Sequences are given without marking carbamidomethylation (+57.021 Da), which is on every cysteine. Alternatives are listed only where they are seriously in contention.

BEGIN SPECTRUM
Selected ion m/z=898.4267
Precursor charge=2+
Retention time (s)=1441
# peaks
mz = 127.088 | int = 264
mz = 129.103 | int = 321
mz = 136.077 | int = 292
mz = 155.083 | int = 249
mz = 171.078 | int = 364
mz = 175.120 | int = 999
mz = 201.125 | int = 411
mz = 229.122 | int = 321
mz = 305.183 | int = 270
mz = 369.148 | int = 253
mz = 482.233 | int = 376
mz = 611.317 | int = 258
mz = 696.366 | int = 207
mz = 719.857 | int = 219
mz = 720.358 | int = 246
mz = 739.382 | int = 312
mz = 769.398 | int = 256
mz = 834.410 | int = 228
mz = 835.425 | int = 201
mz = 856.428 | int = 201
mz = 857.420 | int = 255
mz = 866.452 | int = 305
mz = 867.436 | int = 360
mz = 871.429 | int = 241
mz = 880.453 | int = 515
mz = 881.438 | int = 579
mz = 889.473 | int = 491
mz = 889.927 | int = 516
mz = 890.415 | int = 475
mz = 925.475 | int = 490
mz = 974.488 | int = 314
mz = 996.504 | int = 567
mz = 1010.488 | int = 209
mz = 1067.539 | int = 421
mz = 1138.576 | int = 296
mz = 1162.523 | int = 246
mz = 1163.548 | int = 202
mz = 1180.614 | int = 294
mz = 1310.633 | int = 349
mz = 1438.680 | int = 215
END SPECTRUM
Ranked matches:
- DLEGAGDAAAWQAEHVR [near certain]
Modified residues: none; Elemental formula: C76H114N24O27; Monoisotopic mass: 1794.8285 Da; Mass error: +5.7 ppm; Cleavages seen: 10 of 16; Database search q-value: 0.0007; Taxon: Homo sapiens; Neutral mass: 1794.839 Da
Annotated peaks: 175.120 y1, 611.317 y5, 739.382 y6, 925.475 y7, 996.504 y8, 1067.539 y9, 1138.576 y10, 1310.633 y12, 1438.680 y14, 719.857 y14++, 229.122 b2, 201.125 a2, 720.358 y14++ iso1

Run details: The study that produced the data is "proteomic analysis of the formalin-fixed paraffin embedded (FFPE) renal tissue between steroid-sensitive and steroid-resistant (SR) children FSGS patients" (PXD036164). Organism of origin: Homo sapiens. The sample: material: kidney biopsy, formalin-fixed paraffin-embedded; clinical group: focal segmental glomerulosclerosis (children). Protease for the digest: trypsin. Instrument used: Q Exactive HF. Fragmentation used: HCD.